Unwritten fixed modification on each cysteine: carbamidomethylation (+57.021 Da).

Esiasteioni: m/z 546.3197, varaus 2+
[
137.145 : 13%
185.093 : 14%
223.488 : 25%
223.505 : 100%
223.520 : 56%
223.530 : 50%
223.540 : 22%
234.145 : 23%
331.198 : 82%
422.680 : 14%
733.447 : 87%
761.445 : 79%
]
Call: IGRPHTVPSK
Est. probability: 0.60
Ion assignments: 234.145 [y2]; 331.198 [y3]; 761.445 [b7]; 733.447 [a7]

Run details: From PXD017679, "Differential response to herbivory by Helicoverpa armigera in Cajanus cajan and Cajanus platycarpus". Source organism: Cajanus cajan. Sample conditions: material: leaf. The proteins had been digested by trypsin. Tandem mass spectra were obtained on Q Exactive HF.